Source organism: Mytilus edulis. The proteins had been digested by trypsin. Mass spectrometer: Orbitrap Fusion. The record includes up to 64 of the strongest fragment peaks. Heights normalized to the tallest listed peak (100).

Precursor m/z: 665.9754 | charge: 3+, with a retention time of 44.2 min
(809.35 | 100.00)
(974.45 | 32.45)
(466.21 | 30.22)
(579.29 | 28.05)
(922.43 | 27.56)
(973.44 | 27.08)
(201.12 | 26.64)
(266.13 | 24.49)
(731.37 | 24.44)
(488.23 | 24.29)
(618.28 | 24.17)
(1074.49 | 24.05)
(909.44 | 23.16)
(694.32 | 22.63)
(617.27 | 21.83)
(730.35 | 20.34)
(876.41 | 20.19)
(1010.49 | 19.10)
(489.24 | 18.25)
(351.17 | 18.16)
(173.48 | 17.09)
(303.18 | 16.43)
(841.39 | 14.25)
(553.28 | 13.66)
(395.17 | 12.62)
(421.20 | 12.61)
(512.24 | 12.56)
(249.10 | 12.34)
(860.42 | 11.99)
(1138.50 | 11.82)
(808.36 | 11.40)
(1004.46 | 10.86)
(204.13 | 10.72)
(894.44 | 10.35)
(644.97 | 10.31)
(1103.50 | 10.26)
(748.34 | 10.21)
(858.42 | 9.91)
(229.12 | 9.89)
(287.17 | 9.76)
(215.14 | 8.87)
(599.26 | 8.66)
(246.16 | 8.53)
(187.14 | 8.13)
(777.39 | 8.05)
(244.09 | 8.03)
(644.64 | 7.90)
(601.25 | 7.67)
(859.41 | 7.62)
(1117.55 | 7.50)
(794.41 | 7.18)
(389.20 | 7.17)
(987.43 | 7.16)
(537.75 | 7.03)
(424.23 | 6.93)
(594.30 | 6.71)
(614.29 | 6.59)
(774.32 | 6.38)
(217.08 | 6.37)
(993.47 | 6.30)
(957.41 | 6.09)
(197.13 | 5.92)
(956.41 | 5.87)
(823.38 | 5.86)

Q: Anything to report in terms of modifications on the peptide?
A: Yes; deamidation on N6 and oxidation on M15.

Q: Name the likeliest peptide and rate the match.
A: HQEALN(+0.98)DLTDQLEHM(+15.99)GK (0.99)

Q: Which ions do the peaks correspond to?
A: 187.14 int(LT-28) | 197.13 int(LT-18) | 201.12 int(LN(+0.98)-28) | 204.13 y2 | 215.14 int(LT) | 217.08 int(TD) | 229.12 int(LN(+0.98)) | 244.09 int(DQ) | 249.10 b2-17 | 266.13 b2 | 287.17 y3-64 | 351.17 y3 | 395.17 b3 | 421.20 y7-17(2+) | 424.23 y4-64 | 466.21 b4 | 488.23 y4 | 512.24 b9(2+) | 537.75 y9(2+) | 553.28 y5-64 | 579.29 b5 | 594.30 y10(2+) | 599.26 y5-18 | 617.27 y5 | 644.64 p-64(3+) | 644.97 p-64(3+) 13C | 694.32 b6 | 730.35 y6 | 809.35 b7 | 823.38 b14(2+) | 841.39 y7-17 | 858.42 y7 | 894.44 a8 | 909.44 y8-64 | 922.43 b8 | 956.41 y8-17 | 957.41 y8-17 13C | 973.44 y8 | 974.45 y8 13C | 1010.49 y9-64 | 1074.49 y9 | 1138.50 b10